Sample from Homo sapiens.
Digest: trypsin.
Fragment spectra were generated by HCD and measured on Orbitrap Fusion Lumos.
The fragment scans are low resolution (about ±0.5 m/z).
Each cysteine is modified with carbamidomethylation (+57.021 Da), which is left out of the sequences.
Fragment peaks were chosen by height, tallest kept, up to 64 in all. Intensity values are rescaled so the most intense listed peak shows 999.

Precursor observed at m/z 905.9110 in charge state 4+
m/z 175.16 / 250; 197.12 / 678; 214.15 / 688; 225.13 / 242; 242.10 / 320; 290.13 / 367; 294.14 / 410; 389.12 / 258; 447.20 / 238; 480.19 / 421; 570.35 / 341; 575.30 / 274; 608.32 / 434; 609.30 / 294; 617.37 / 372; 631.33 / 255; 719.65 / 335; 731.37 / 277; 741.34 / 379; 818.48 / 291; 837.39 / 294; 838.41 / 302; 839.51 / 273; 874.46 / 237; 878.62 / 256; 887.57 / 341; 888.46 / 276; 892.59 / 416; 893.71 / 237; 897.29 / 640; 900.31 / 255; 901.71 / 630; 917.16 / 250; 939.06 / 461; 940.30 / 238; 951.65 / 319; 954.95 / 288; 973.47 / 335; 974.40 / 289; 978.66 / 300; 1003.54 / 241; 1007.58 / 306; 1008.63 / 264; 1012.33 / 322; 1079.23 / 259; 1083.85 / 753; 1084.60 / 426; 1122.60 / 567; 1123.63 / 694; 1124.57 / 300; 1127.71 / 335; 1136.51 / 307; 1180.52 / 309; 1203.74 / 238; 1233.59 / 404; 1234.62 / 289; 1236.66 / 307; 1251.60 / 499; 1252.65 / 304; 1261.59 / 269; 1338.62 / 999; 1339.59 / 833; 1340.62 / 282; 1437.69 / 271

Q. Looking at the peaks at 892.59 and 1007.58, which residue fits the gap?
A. The residue mass of aspartate (D) is 115.03, which matches the gap of 114.99.

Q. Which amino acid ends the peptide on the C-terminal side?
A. It is lysine (K).

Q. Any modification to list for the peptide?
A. No, there is none to report.

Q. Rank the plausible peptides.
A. QLEDTTAYCGERVELECEVSEDDANVKWFK
Est. probability: 0.99

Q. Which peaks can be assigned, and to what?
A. 214.15 (a2); 225.13 (b2-NH3); 242.10 (b2); 294.14 (y2); 480.19 (y3); 608.32 (y4); 731.37 (a7); 741.34 (b7-H2O); 874.46 (y7-H2O or b15-H2O²⁺); 892.59 (y7); 893.71 (y7 M+1); 901.71 (prec-H2O⁴⁺); 939.06 (b16-H2O²⁺); 954.95 (y23³⁺); 978.66 (y24³⁺); 1007.58 (y8); 1012.33 (y25³⁺); 1122.60 (y9); 1251.60 (y10); 1252.65 (y10 M+1); 1338.62 (y11); 1339.59 (y11 M+1); 1437.69 (y12)

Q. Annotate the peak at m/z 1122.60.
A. The annotation at m/z 1122.60 is y9, which stands for the last 9 residues (DDANVKWFK), charge 1+.